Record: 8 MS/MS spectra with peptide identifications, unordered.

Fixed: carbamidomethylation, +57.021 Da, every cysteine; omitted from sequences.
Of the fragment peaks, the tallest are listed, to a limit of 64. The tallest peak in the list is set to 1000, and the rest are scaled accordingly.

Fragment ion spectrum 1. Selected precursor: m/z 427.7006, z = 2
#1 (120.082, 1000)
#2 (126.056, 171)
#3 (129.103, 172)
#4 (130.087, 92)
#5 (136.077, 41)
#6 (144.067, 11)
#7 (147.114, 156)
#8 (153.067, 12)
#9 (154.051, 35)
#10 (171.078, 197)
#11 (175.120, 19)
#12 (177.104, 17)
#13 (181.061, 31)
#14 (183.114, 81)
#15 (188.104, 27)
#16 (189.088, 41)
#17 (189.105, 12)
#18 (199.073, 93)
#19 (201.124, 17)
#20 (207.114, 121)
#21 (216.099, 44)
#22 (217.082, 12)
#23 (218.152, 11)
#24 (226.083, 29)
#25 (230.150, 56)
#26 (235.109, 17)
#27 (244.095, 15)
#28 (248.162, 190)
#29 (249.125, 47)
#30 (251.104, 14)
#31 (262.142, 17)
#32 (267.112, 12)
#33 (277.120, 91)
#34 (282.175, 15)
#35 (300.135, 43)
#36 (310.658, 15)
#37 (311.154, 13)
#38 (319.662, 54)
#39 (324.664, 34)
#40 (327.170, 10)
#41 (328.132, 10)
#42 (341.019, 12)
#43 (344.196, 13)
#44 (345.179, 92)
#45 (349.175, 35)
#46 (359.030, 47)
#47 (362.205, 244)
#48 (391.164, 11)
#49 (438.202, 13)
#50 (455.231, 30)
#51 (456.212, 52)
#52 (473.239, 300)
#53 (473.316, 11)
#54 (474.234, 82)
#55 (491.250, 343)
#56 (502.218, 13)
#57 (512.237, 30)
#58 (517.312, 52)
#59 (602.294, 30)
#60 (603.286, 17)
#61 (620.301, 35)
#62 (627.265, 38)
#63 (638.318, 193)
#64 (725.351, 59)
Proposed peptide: ESFENTK
Probability: 99%
Precursor error: +5.7 ppm; Matched intensity: 74%; Stretches of unproven order: none
Peak identities: immonium F (120.082); y1-H2O (129.103); y1-NH3 (130.087); y1 (147.114); internal NT-CO (188.104); a2 (189.088); b2-H2O (199.073); internal SF-CO (207.114); internal NT (216.099); b2 (217.082); internal EN-H2O (226.083); y2-H2O (230.150); internal SF (235.109); internal EN (244.095); y2 (248.162); internal FE-CO (249.125); internal FE (277.120); y5-H2O 2+ (310.658); y5-NH3 2+ (311.154); y5 2+ (319.662); y3-H2O (344.196); y3-NH3 (345.179); y3 (362.205); internal FEN (391.164); y4-H2O (473.239); y4 (491.250); y5-H2O (620.301); y5 (638.318); y6 (725.351)

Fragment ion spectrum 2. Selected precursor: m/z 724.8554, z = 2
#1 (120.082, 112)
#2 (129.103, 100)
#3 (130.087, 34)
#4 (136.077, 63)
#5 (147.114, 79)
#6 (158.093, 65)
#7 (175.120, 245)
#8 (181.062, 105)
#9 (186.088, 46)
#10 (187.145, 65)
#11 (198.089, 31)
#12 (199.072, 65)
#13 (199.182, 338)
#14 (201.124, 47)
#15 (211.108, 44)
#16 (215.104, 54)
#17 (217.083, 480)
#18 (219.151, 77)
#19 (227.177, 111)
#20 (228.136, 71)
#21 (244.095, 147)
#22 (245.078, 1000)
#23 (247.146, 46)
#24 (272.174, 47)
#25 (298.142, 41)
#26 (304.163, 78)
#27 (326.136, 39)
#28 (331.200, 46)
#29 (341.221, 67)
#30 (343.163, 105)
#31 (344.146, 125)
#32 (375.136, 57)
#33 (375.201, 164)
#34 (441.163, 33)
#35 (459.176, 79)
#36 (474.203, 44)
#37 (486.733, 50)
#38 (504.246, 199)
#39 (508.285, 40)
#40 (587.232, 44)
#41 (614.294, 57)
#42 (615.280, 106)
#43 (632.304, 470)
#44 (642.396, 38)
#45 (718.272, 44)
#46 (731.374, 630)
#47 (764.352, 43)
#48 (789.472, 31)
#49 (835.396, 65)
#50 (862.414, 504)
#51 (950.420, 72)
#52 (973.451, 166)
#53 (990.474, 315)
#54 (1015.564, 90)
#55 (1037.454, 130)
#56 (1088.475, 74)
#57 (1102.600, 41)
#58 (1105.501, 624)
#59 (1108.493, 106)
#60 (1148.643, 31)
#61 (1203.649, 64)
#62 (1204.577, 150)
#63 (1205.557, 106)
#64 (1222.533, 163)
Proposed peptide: IINASDAMEEVEK
Probability: 90%
Precursor error: +6.8 ppm; Matched intensity: 15%; Stretches of unproven order: M8-E12
Peak identities: y1-H2O (129.103); y1-NH3 (130.087); y1 (147.114); a2 (199.182); b2 (227.177); b3 (341.221); y6 (764.352); y7 (835.396); y8 (950.420); y9 (1037.454); y10 (1108.493); y11 (1222.533)

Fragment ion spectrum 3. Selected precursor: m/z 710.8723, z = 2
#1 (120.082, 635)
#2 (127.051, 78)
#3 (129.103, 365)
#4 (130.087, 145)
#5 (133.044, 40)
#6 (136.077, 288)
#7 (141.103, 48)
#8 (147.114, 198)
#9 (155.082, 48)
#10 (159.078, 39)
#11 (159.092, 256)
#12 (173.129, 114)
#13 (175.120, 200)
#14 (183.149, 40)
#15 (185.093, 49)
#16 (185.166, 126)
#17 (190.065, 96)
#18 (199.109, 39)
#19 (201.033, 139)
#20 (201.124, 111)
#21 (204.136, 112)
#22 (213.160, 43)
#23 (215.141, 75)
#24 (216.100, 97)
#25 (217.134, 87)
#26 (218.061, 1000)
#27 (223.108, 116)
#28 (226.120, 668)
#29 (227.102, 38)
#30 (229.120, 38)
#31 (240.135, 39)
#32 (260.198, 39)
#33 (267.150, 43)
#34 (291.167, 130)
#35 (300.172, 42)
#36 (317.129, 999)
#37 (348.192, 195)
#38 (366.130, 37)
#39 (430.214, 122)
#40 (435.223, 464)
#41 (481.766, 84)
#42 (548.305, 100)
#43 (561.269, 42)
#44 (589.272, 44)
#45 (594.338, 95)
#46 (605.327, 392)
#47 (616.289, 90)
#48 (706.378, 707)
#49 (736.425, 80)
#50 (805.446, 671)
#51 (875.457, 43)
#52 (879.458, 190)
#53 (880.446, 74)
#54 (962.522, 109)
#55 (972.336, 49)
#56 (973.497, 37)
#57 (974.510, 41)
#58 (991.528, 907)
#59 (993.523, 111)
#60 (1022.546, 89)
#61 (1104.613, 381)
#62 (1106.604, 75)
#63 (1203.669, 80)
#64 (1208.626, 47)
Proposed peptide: GCVIWVTGLSGSGK
Probability: 99%
Precursor error: +8.4 ppm; Matched intensity: 67%; Stretches of unproven order: G1-C2
Peak identities: y1-H2O (129.103); y1-NH3 (130.087); immonium C(cam) (133.044); y1 (147.114); internal TG (159.078); immonium W (159.092); internal VT-CO (173.129); internal VI-CO (185.166); a2 (190.065); internal VT (201.124); y2 (204.136); internal VI (213.160); b2 (218.061); y3 (291.167); internal IW (300.172); b3 (317.129); y4 (348.192); b4 (430.214); y5 (435.223); y6 (548.305); y7 (605.327); b5 (616.289); y8 (706.378); y9 (805.446); y10-NH3 (974.510); y10 (991.528); y11 (1104.613); y12 (1203.669)

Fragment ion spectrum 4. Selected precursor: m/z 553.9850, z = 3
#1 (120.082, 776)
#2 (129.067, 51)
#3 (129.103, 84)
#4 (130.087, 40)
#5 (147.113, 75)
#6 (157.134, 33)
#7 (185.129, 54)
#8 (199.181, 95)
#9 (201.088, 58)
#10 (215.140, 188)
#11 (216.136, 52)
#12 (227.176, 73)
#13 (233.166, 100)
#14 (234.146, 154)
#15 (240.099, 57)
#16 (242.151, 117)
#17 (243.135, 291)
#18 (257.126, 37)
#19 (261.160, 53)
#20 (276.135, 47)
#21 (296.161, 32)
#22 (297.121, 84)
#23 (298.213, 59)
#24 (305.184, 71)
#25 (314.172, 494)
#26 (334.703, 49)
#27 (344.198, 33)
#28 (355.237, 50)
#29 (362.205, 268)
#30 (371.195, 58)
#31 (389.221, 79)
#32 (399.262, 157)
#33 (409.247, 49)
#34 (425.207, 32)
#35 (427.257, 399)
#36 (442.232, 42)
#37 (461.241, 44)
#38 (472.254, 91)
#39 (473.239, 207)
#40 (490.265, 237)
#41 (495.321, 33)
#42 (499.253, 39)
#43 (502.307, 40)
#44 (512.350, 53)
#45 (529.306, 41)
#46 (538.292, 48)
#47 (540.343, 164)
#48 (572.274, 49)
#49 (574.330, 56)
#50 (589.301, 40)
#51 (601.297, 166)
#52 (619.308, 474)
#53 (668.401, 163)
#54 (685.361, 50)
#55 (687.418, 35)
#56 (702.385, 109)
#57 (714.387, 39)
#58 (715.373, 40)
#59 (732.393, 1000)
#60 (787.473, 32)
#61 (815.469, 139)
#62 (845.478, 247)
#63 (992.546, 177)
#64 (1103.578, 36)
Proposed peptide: IEALIQFILEQGASK
Probability: 99%
Precursor error: +5.3 ppm; Matched intensity: 90%; Stretches of unproven order: I1-E2
Peak identities: immonium F (120.082); internal GA (129.067); y1-H2O (129.103); y1-NH3 (130.087); y1 (147.113); internal AL-CO (157.134); internal AL (185.129); internal LI-CO (199.181); internal EA (201.088); a2 (215.140); y2-H2O (216.136); internal LI (227.176); internal FI-CO (233.166); y2 (234.146); internal IQ (242.151); b2 (243.135); internal QGA (257.126); internal FI (261.160); internal QF (276.135); b3-H2O (296.161); internal ALI (298.213); y3 (305.184); b3 (314.172); y4-H2O (344.198); internal LIQ (355.237); y4 (362.205); internal LEQ (371.195); internal IQF (389.221); a4 (399.262); b4-H2O (409.247); b4 (427.257); y5-H2O (472.254); y5-NH3 (473.239); y5 (490.265); internal LIQF (502.307); a5 (512.350); b5 (540.343); y6-H2O (601.297); y6 (619.308); b6 (668.401); y7-H2O (714.387); y7 (732.393); a7 (787.473); b7 (815.469); y8 (845.478); y9 (992.546); y10-NH3 (1103.578)

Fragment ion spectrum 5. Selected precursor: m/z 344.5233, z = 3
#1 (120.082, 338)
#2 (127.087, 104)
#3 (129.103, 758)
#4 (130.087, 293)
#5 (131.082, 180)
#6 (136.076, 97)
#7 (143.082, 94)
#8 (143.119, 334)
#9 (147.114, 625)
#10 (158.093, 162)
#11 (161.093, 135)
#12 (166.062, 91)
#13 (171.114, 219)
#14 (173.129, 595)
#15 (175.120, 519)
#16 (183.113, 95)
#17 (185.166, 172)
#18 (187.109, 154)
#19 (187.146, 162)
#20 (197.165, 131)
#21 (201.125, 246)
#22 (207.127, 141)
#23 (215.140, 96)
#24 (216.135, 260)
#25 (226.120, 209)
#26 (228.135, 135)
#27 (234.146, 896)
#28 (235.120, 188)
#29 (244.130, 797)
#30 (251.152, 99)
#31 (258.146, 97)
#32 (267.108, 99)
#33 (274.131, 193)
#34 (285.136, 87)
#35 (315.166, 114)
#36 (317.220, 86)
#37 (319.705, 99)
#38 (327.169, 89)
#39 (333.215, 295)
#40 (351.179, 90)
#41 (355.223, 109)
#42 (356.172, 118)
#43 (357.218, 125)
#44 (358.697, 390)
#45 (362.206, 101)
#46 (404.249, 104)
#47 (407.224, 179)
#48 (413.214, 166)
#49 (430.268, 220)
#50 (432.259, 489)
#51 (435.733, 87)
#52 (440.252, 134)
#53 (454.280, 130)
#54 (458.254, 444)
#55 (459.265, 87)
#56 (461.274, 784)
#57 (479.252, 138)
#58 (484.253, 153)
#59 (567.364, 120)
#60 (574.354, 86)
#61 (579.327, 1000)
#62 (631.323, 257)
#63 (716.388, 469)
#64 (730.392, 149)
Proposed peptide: TSIVFAHEK
Probability: 90%
Precursor error: +3.2 ppm; Matched intensity: 19%; Stretches of unproven order: T1-I3, H7-E8
Peak identities: immonium F (120.082); y1-H2O (129.103); y1-NH3 (130.087); y1 (147.114); a2 (161.093); y2-H2O (258.146); y3 (413.214); y4 (484.253); y5 (631.323); y6 (730.392)

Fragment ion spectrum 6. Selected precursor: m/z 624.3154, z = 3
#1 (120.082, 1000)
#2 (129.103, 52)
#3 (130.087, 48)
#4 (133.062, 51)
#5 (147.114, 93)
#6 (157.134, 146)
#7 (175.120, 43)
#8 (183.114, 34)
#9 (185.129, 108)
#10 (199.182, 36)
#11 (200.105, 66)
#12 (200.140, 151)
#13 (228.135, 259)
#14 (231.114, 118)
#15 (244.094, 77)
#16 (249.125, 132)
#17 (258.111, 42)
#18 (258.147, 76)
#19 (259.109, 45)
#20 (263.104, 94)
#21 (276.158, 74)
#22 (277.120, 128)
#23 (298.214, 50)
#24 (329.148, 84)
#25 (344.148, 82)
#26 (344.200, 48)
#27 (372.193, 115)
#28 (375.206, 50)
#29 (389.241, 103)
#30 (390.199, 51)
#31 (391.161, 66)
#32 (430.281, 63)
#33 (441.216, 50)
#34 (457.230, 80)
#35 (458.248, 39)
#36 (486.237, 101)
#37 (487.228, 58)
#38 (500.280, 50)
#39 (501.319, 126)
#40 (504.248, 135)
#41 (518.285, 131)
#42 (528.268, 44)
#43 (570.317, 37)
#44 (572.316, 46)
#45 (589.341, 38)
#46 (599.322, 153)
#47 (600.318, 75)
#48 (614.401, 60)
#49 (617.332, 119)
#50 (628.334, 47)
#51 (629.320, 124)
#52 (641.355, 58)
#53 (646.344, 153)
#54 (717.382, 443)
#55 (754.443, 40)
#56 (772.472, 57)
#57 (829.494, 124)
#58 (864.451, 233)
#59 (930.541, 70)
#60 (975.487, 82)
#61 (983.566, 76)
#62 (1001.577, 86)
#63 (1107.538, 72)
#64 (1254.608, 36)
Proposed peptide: EFINIFDQFAQELEK
Probability: 99%
Precursor error: +5.1 ppm; Matched intensity: 70%; Stretches of unproven order: E1-F2, I3-N4, D7-Q8
Peak identities: immonium F (120.082); y1-H2O (129.103); y1-NH3 (130.087); y1 (147.114); internal AQ (200.105); internal IN-CO (200.140); internal IN (228.135); internal DQ (244.094); a2 (249.125); internal QE (258.111); y2-H2O (258.147); b2-H2O (259.109); internal FD (263.104); y2 (276.158); b2 (277.120); internal AQE (329.148); b3-H2O (372.193); internal FIN (375.206); y3 (389.241); internal FDQ (391.161); b4-H2O (486.237); b4 (504.248); y4 (518.285); a5 (589.341); b5-H2O (599.322); b5 (617.332); y5-H2O (628.334); y5-NH3 (629.320); y5 (646.344); y6 (717.382); y7 (864.451); y8-NH3 (975.487); y9 (1107.538); y10 (1254.608)

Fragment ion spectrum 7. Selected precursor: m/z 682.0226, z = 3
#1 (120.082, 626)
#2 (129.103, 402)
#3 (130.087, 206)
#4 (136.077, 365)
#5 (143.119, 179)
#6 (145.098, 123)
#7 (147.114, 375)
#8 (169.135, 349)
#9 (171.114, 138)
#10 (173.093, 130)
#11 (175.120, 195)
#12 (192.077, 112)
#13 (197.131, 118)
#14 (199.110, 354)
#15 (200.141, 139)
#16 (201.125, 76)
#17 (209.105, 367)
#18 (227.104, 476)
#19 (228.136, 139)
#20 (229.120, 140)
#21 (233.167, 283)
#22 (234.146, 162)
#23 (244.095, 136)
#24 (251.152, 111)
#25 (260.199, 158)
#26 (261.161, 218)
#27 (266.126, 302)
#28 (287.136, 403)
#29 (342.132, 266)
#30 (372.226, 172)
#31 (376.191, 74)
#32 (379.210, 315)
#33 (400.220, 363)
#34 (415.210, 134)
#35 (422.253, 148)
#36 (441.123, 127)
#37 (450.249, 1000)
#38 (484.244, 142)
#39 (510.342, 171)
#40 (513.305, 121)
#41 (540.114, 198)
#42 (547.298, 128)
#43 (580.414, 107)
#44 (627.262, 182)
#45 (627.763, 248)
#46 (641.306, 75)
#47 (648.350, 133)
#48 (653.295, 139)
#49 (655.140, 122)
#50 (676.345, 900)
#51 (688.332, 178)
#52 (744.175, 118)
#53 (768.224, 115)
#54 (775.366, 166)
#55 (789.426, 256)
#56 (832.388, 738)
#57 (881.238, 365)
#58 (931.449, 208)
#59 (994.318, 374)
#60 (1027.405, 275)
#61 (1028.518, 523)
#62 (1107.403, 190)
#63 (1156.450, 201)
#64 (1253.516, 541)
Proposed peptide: TANIIFLDQPVGSGFSYSK
Probability: 99%
Precursor error: +7.2 ppm; Matched intensity: 41%; Stretches of unproven order: T1-A2, F6-Q9, G14-F15
Peak identities: immonium F (120.082); y1-H2O (129.103); y1-NH3 (130.087); immonium Y (136.077); a2 (145.098); y1 (147.114); b2 (173.093); y3 2+ (199.110); y2 (234.146); b3 (287.136); a4 (372.226); internal FLD (376.191); b4 (400.220); y4 (484.244); b5 (513.305); precursor-NH3 3+ (676.345); y6 (688.332); y7 (775.366); y8 (832.388); y9 (931.449); y10 (1028.518)

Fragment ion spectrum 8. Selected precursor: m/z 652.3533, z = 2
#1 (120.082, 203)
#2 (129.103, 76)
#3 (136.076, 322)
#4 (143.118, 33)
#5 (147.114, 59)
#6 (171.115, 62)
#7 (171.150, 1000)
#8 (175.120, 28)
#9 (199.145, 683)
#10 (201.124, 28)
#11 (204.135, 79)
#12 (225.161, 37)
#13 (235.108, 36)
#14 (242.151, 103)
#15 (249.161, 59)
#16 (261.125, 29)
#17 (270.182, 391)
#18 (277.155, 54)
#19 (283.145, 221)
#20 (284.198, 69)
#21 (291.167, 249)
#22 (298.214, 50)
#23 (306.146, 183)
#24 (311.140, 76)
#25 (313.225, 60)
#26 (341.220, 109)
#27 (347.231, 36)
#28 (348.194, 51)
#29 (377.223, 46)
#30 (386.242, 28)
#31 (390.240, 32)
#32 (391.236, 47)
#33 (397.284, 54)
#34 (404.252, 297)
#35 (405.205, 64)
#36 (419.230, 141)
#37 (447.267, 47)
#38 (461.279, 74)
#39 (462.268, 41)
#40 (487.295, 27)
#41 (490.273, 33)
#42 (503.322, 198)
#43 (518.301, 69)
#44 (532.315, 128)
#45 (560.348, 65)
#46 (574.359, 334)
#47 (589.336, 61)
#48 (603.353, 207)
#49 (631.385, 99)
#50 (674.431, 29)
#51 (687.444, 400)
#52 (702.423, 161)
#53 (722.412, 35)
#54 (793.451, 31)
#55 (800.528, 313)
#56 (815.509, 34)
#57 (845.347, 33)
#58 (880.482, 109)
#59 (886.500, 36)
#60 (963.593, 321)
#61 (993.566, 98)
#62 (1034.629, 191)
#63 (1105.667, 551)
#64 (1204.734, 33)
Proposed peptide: FYLSAFLDSLK
Probability: 90%
Precursor error: +4.6 ppm; Matched intensity: 14%; Stretches of unproven order: F1-Y2, F6-D8, S9-L10
Peak identities: immonium F (120.082); y1-H2O (129.103); immonium Y (136.076); y1 (147.114); a2 (283.145); b2 (311.140); y3 (347.231); y6 (722.412); y7 (793.451); y8 (880.482); y9 (993.566)

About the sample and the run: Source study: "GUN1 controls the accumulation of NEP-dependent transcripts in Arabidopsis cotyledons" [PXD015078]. The origin of the sample is Arabidopsis thaliana. For digestion, trypsin was used. Instrument for these spectra: Q Exactive.